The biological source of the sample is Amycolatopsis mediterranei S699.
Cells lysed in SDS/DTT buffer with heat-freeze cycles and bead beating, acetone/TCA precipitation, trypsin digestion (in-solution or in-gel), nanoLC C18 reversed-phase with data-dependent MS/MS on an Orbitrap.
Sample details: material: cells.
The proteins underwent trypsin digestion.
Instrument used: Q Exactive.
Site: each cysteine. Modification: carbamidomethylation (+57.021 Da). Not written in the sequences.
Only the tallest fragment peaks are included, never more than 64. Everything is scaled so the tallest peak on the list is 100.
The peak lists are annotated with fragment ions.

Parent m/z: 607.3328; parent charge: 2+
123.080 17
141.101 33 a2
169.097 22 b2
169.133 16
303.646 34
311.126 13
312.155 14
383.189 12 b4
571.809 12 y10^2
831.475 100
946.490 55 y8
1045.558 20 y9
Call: APVDPLDALFR
Estimated confidence: strong
PTMs: none | Monoisotopic mass: 1212.6503 Da | Precursor mass error: +0.6 ppm | Backbone bonds with an ion: 4 of 10 | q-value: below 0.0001 | Protein match: DUF2087 domain-containing protein (RAM_21280, A0A9R0NY11) | Protein positions: 110-120 | Species: Amycolatopsis mediterranei | Order not fixed by the main ion series: P5-R11